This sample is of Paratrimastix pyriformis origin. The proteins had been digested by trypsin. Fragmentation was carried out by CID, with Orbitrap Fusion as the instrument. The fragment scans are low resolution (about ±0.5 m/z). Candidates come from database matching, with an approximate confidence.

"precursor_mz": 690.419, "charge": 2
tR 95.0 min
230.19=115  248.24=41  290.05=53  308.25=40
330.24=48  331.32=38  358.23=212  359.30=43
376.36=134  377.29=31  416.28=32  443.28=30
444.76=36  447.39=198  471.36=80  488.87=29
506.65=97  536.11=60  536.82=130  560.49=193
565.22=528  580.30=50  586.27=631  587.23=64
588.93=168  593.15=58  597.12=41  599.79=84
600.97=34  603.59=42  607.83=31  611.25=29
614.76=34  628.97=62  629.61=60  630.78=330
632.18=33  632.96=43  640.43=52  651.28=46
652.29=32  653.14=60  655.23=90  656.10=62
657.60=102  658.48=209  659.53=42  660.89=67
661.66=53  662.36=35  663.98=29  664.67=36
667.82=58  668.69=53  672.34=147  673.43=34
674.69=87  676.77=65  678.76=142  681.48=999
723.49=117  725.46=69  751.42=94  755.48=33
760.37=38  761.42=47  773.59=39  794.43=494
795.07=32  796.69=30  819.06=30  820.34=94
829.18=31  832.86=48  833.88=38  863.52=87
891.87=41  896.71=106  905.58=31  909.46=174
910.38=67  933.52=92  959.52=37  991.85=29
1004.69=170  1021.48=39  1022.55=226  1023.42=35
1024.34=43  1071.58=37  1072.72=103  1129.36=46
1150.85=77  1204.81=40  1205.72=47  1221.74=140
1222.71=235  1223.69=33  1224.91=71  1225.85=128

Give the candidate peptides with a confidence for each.
1) [TMT6plex]-QIDAYLAK[TMT6plex] - 0.99

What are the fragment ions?
  681.48 parent-H2O^2+
  586.27 b3
  794.43 y5
  1022.55 y7
  358.23 b1
  447.39 y2
  560.49 y3
  909.46 y6
  1004.69 b7 or y7-H2O
  376.36 y1
  723.49 y4
  657.60 b4
  820.34 b5
  933.52 b6
  471.36 b2
  910.38 y6 isotope
  587.23 b3 isotope
  640.43 b4-NH3
  330.24 a1
  1023.42 y7 isotope
  377.29 y1 isotope
  443.28 a2

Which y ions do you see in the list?
y1, y2, y3, y4, y5, y6 and y7.

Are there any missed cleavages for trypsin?
Count: 0.

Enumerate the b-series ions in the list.
b1, b2, b3, b4, b5 and b6.